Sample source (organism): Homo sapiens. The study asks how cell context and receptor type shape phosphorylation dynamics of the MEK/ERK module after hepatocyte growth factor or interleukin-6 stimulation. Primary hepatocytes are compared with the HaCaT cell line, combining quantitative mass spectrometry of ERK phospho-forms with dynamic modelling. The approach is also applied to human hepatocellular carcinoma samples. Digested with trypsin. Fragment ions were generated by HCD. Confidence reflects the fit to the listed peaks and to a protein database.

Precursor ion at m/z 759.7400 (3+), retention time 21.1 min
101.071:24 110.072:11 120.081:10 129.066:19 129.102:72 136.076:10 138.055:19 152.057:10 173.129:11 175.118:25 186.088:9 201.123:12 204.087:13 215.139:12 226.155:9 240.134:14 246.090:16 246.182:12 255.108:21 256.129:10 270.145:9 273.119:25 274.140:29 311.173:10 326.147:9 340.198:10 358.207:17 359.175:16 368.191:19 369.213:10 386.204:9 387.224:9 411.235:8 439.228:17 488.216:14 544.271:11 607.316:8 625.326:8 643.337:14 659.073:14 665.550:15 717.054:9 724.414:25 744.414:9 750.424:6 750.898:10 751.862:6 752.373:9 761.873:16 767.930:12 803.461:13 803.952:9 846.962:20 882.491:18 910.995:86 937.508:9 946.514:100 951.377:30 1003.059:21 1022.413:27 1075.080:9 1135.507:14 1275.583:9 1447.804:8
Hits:
* GAGSIAGASASPKEKYSLVEAKR	secure
Elemental formula: C98H165N29O33; Error: -6.3 ppm; Bond coverage: 11 of 22; Order taken from the database: G1-A2, P12-K22
Fragment annotation: 175.12 y1 | 1447.80 y12 | 724.41 y12++ | 767.93 y13++ | 803.46 y14++ | 846.96 y15++ | 882.49 y16++ | 911.00 y17++ | 946.51 y18++ | 1003.06 y19++ | 1075.08 y21++ | 717.05 y21+++ | 129.07 b2 | 186.09 b3 | 273.12 b4 | 386.20 b5 | 937.51 y18-H2O++ | 255.11 b4-H2O | 368.19 b5-H2O | 439.23 b6-H2O | 101.07 a2 | 358.21 a5 | 173.13 SI-CO internal | 201.12 SI internal | 226.16 PK internal | 256.13 ASP internal | 136.08 immonium Y